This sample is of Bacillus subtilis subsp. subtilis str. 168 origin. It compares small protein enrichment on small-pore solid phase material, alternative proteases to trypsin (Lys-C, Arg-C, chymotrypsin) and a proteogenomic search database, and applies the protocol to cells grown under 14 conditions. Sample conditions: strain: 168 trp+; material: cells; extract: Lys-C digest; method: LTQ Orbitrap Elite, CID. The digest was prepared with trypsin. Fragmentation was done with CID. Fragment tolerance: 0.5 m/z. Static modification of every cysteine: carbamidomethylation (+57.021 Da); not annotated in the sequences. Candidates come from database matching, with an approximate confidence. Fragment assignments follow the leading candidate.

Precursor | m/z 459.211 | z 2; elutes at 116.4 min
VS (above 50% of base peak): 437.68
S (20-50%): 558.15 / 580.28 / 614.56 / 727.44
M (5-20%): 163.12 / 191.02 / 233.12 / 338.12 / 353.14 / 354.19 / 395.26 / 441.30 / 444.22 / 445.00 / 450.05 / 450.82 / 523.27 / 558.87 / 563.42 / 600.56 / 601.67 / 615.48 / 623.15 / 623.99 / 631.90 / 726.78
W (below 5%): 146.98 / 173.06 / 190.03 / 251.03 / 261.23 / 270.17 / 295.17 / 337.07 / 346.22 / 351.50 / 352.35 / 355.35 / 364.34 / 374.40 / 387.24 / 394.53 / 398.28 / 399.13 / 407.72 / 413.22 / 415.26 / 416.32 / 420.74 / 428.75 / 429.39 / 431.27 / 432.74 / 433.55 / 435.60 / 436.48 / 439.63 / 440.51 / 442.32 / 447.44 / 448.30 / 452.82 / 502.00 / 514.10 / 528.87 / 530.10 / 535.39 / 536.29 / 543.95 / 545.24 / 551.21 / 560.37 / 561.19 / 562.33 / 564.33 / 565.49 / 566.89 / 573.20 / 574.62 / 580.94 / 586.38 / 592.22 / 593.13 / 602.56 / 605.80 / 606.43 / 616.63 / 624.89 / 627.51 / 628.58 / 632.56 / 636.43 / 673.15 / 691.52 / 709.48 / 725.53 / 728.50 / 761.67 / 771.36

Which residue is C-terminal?
Residue: lysine (K).

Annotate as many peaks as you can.
523.27 = y5; 580.28 = y6 +G; 727.44 = y7 +F; 191.02 = b1 +[+43.0058]-F; 338.12 = b2 +F; 395.26 = b3 +G; 771.36 = b7; 562.33 = y6-18; 163.12 = a1; 450.05 = prec-18^2+; 728.50 = y7 isotope

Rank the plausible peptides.
[+43.0058]-FFGGDGFK [highly likely]

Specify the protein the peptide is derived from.
Phosphoglucosamine mutase (glmM, O34824), residues 111 to 118.

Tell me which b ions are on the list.
b1, b2, b3 and b7.